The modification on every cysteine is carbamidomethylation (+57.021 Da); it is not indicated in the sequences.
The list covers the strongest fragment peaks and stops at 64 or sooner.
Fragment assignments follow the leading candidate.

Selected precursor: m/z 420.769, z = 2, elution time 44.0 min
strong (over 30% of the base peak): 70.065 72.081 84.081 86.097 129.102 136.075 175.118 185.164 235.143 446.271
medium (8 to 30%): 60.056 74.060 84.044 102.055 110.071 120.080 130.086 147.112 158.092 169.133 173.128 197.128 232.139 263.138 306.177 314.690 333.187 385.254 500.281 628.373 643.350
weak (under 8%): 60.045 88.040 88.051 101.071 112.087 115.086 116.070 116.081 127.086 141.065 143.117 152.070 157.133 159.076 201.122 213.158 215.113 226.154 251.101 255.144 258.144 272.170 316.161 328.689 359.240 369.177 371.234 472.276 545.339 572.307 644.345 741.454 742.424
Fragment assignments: immonium L/I at 86.10, immonium V at 72.08, immonium P at 70.07, a2 at 185.16, immonium K-NH3 at 84.08, y1 at 175.12, y4 at 500.28, y5 at 628.37, y3 at 385.25, y5++ at 314.69, y1-NH3 at 158.09, y5-NH3++ at 306.18, y2 at 272.17, b2 at 213.16, y6++ at 371.23, immonium R-NH3 at 112.09, immonium D at 88.04, y6 at 741.45, y2-NH3 at 255.14
Sequences that fit: {"VLKDLPR": 0.99}
Mods: none
Formula: C38H69N11O10
Intensity explained: 47%
Cleavages seen: 6 of 6
Stretches of unproven order: none

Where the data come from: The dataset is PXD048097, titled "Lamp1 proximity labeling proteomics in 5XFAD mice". Source species: Mus musculus. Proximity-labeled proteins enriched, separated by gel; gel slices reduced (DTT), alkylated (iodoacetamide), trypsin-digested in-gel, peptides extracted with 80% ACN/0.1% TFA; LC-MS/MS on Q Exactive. The sample: treatment: proximity labeling with Lamp1 bait. The protease here was trypsin. Measured on Q Exactive (HCD).